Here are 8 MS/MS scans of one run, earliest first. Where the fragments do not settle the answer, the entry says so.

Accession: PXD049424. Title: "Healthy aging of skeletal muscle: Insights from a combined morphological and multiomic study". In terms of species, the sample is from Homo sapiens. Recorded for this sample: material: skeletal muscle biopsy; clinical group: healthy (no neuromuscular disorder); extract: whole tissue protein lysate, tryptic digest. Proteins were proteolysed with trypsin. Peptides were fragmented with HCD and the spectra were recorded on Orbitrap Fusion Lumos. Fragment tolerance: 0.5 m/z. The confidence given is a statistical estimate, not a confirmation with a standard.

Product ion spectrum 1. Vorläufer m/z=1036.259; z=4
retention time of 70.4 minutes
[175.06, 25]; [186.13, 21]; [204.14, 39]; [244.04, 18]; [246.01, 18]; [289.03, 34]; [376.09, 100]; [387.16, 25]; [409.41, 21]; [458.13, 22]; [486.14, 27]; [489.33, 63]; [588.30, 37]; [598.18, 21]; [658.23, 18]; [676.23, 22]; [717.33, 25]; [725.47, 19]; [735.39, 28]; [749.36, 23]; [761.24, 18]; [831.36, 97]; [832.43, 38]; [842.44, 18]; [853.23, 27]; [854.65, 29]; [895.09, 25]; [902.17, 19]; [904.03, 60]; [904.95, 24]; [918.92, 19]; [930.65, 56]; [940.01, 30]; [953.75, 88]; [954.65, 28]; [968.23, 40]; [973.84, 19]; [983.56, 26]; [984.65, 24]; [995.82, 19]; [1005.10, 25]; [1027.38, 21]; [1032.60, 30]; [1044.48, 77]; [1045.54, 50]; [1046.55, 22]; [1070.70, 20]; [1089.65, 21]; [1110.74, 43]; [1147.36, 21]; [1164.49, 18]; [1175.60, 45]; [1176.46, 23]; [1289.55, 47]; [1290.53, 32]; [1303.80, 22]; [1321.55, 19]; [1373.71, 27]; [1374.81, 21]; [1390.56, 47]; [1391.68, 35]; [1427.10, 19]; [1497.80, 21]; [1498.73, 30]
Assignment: AADEVAEGKLNDHFPLVVWQTGSGTQTNMNVNEVISNR via the M+1 peak
Posterior probability: 85%
Alternatives: none in contention
PTMs: none
Chemical formula: C177H278N52O61S
Calculated monoisotopic mass: 4139.9971 Da
Intensity explained: 56%
Source protein: Fumarate hydratase, mitochondrial (FH, P07954)
Protein's organism: Homo sapiens
Measured neutral mass: 4141.007 Da (M+1 peak)
What each peak is:
376.09	y3
831.36	y7
953.75	b18^2
1044.48	y9
489.33	y4
904.03	b17^2
1045.54	y9 isotope
1289.55	y11
1390.56	y12
1175.60	y10
1110.74	b20^2
832.43	y7 isotope
588.30	y5
1391.68	y12 isotope
289.03	y2
1290.53	y11 isotope
854.65	b16^2
486.14	b5
387.16	b4
175.06	y1
717.33	y6
1176.46	y10 isotope
749.36	b14^2
458.13	a5
676.23	b13^2
1427.10	b27^2
658.23	a7

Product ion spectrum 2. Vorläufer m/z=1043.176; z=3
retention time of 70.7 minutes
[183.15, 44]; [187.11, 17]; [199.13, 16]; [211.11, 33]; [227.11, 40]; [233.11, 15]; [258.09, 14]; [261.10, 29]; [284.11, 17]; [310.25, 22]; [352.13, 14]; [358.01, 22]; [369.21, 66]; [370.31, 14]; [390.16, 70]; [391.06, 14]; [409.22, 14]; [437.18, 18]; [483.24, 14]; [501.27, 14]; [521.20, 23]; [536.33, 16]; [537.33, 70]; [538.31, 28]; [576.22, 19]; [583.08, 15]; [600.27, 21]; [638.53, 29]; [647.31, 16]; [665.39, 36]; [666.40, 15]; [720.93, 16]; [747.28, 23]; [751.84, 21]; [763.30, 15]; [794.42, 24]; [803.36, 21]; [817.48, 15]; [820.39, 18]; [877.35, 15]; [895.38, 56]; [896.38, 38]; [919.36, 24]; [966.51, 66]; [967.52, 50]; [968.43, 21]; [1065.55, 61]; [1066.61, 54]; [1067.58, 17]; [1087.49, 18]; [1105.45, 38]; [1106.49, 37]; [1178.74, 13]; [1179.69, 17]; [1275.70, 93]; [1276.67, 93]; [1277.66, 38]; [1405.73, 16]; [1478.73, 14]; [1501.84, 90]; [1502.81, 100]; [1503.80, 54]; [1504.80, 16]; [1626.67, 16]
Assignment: VSAVNEYGVGEPYEMPEPIVATEQPAPPR via the M+1 peak
Posterior probability: 90%
Alternatives: none in contention
PTMs: none
Chemical formula: C139H212N34O46S
Calculated monoisotopic mass: 3125.5016 Da
Intensity explained: 59%
Source protein: Titin (TTN, Q8WZ42)
Protein's organism: Homo sapiens
Measured neutral mass: 3126.506 Da (M+1 peak)
What each peak is:
1502.81	y14 isotope
1275.70	y12
1276.67	y12 isotope
1501.84	y14
537.33	y5
369.21	y3
966.51	y9
1065.55	y10
895.38	y8
967.52	y9 isotope
1105.45	b11
896.38	y8 isotope
665.39	y6
638.53	y12^2
538.31	y5 isotope
794.42	y7
919.36	b9
803.36	b8-NH3
600.27	b6
751.84	y14^2
1087.49	b11-H2O
820.39	b8
187.11	b2
647.31	y6-H2O
763.30	b7
666.40	y6 isotope
352.13	y3-NH3
370.31	y3 isotope
258.09	b3
1178.74	y11

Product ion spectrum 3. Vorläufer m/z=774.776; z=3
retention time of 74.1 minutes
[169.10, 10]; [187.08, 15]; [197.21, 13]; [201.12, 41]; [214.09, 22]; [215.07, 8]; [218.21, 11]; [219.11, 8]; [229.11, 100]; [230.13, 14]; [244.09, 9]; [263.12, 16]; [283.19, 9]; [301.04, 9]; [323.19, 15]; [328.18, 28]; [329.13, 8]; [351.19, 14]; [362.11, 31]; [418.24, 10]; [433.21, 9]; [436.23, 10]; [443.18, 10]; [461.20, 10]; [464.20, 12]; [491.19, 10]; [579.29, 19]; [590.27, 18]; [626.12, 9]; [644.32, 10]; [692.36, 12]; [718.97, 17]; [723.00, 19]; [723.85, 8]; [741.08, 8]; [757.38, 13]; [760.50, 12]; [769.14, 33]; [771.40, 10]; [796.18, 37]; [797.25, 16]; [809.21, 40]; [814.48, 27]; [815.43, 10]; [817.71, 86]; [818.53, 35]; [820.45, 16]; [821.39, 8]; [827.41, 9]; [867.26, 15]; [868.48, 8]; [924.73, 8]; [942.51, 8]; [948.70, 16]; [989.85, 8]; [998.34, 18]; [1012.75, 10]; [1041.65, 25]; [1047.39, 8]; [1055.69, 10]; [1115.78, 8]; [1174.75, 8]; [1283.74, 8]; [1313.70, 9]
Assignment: VEVFDVPGPVLDLKPVVTN[+0.9840]RK
Posterior probability: 75%
Alternatives: VEVFDVPGPVLDLKPVVTNR[+0.9840]K - 15%
Same sequence; the site is what is uncertain.
Source protein: Titin (TTN, Q8WZ42)
Protein's organism: Homo sapiens
Measured neutral mass: 2321.306 Da
What each peak is (best match):
229.11	b2
817.71	y15^2
201.12	a2
328.18	b3
814.48	y7
590.27	b5
998.34	y18^2
867.26	y16^2
692.36	y12^2
1055.69	y9
418.24	y3
815.43	y7 isotope
942.51	y8
1283.74	y11
924.73	y17^2

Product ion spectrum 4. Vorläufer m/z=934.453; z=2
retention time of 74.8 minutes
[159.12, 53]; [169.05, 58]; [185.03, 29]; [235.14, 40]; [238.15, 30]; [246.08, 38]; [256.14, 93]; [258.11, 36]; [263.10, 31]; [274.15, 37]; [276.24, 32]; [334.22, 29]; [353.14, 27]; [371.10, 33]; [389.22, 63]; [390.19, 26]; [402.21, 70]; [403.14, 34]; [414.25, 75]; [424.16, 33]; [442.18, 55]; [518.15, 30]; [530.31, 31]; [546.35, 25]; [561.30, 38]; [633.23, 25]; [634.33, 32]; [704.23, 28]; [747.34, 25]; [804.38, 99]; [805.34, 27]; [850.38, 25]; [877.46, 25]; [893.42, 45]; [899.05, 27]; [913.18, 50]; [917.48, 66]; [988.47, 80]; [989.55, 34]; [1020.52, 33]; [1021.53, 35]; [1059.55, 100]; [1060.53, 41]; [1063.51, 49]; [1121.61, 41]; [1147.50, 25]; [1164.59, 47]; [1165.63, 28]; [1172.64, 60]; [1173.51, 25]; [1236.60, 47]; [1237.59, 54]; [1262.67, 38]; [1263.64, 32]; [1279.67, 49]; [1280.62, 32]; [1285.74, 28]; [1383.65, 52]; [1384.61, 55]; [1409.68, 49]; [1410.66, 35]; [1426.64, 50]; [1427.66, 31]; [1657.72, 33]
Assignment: APSWFDTGLSEMR[+0.9840]LEK
Posterior probability: 90%
Alternatives: none in contention
PTMs: citrullination on R13
Chemical formula: C83H126N20O27S
Calculated monoisotopic mass: 1866.8822 Da
Intensity explained: 38%
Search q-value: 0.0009
Source protein: Alpha-crystallin B chain (CRYAB, P02511)
Protein's organism: Homo sapiens
Measured neutral mass: 1866.891 Da
What each peak is:
256.14	b3
414.25	a4
389.22	y3
169.05	b2
442.18	b4
159.12	imm W
1426.64	y12
1063.51	y9
1279.67	y11
1164.59	y10
893.42	y7
561.30	a5
424.16	b4-H2O
1280.62	y11 isotope
276.24	y2
1427.66	y12 isotope
238.15	b3-H2O
704.23	b6
1165.63	y10 isotope
899.05	y15^2
805.34	b7
546.35	y4
1147.50	y10-NH3
850.38	y14^2

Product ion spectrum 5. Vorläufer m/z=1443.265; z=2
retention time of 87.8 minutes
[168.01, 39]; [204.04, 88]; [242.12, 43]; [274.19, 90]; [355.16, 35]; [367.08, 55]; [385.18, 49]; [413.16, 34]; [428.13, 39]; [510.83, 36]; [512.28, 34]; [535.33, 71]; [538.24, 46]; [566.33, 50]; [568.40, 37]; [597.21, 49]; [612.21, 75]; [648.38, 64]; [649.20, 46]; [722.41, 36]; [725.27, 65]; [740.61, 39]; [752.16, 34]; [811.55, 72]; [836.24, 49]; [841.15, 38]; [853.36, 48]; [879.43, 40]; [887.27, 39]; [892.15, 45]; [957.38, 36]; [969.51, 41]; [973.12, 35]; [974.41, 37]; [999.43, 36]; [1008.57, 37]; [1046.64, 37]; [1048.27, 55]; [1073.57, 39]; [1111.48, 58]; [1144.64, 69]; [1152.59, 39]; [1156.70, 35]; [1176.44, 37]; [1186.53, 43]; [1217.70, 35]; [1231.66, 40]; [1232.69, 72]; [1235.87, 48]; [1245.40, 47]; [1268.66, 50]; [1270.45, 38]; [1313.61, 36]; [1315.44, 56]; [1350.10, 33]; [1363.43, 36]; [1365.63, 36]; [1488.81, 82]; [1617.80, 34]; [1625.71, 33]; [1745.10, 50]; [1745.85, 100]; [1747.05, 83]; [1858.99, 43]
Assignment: LGELQALQSSLQEQ[+0.9840]QSGLYYLSTTVK
Posterior probability: 40%
Alternatives: LGELQALQSSLQEQQ[+0.9840]SGLYYLSTTVK - 35%; LGELQALQSSLQEQQSGLYYLSTTVK via the M+1 peak - 15%
Either deamidation, or the instrument picked a heavier isotope.
Source protein: Dystrophin (DMD, P11532)
Protein's organism: Homo sapiens
Measured neutral mass: 2884.515 Da
What each peak is (best match):
1745.85	y15
1488.81	y13
612.21	b6
811.55	y7
535.33	y5
1144.64	y10
725.27	b7
648.38	y6
1268.66	b12
853.36	b8
1858.99	y16
1231.66	y11
974.41	y8
413.16	b4
1617.80	y14

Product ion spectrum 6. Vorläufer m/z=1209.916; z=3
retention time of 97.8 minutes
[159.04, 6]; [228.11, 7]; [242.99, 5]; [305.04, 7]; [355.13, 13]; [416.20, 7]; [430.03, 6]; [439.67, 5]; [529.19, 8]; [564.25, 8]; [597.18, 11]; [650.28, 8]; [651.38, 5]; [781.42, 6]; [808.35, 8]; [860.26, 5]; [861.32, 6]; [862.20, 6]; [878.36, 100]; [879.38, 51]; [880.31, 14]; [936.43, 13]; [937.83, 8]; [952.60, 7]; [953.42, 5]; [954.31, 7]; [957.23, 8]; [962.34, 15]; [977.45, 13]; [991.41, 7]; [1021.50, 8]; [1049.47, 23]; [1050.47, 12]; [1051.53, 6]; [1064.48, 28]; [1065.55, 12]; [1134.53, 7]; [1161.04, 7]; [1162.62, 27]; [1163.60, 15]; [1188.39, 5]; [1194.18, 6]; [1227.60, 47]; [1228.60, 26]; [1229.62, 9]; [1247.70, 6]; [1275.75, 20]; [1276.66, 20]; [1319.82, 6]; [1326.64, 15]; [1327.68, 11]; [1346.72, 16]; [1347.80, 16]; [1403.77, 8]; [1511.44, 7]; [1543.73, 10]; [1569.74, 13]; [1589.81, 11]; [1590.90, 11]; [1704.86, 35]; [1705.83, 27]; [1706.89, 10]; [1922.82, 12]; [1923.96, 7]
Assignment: YREDLMAGIIIAGWDPQEGGQVYSVPMGGMMVR via the M+1 peak
Posterior probability: 85%
Alternatives: none in contention
PTMs: none
Chemical formula: C159H248N42O47S4
Calculated monoisotopic mass: 3625.7190 Da
Intensity explained: 67%
Source protein: Proteasome subunit beta type-6 (PSMB6, P28072)
Protein's organism: Homo sapiens
Measured neutral mass: 3626.726 Da (M+1 peak)
What each peak is:
878.36	y8
1227.60	y11
1704.86	b15
1064.48	y10
1705.83	b15 isotope
1162.62	b10
1228.60	y11 isotope
1049.47	b9
1275.75	b11
1276.66	b11 isotope
1346.72	b12
1347.80	b12 isotope
1326.64	y12
962.34	y18^2
1163.60	b10 isotope
977.45	y9
936.43	b8
1922.82	y18
1050.47	b9 isotope
1065.55	y10 isotope
1327.68	y12 isotope
1589.81	b14 or y30^2
1403.77	b13
564.25	b4
650.28	y6
808.35	b6
1134.53	a10
1923.96	y18 isotope
1247.70	a11
781.42	y7
159.04	imm W
439.67	y8^2

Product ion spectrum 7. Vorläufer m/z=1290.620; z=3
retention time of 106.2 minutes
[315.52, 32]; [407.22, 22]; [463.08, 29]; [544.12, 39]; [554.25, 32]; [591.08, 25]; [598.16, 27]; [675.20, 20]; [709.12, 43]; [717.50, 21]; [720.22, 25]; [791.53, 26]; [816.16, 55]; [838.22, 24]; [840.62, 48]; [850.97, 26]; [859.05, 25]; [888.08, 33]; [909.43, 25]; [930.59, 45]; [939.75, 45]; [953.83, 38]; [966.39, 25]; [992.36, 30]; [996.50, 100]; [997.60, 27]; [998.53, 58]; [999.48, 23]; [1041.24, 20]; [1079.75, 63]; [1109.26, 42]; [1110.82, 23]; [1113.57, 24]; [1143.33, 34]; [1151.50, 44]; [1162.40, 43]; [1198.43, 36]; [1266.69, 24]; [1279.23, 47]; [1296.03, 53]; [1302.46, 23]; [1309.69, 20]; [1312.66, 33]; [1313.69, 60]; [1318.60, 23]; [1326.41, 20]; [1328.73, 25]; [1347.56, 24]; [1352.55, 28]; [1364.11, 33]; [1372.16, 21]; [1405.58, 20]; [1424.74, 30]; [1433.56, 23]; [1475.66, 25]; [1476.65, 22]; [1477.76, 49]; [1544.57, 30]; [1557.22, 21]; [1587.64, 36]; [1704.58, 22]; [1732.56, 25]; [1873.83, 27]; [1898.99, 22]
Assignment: FVSEIVDTVYEDGDSIQVGLVQYNSDPTDEFFLK via the M+1 peak
Posterior probability: 45%
Alternatives: FVSEIVDTVYEDGDSIQVGLVQYN[+0.9840]SDPTDEFFLK - 10%
Measured neutral mass: 3868.838 Da (M+1 peak)
What each peak is (best match):
996.50	y8
1279.23	b23^2
1198.43	y10
1312.66	y11
554.25	y4
463.08	b4
997.60	y8 isotope
1475.66	y12
1476.65	y12 isotope
407.22	y3
675.20	b6

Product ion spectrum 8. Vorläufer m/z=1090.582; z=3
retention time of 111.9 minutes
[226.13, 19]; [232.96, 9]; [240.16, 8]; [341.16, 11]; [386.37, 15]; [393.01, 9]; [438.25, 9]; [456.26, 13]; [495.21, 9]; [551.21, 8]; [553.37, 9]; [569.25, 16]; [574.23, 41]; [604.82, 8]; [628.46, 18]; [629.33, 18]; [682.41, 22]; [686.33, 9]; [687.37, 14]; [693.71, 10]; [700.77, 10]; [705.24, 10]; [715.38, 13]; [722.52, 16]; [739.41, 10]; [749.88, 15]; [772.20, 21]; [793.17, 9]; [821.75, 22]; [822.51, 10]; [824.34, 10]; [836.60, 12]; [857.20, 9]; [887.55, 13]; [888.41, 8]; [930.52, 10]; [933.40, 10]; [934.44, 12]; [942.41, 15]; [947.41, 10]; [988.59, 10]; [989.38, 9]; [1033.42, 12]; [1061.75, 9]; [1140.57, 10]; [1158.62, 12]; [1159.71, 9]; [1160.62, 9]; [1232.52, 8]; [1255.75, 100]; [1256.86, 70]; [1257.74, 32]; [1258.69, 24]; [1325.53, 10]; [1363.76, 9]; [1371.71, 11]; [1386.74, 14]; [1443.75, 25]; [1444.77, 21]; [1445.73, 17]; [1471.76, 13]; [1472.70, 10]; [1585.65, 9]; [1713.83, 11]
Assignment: VDPQLVDGHLSYFLGAIGMPGLTSLIGIQEK via the M+1 peak
Posterior probability: 65%
Alternatives: none in contention
Measured neutral mass: 3268.724 Da (M+1 peak)
What each peak is:
1255.75	y12
1256.86	y12 isotope
574.23	y5
1443.75	y14
821.75	b15^2
1444.77	y14 isotope
628.46	y12^2
722.52	y14^2
942.41	b18^2
1386.74	y13
687.37	y6
887.55	y8
1471.76	b13
1158.62	y11
988.59	y9
1472.70	b13 isotope
739.41	a7
824.34	b8
1159.71	y11 isotope
793.17	b14^2
857.20	b16^2
553.37	b5
1585.65	y30^2
888.41	y8 isotope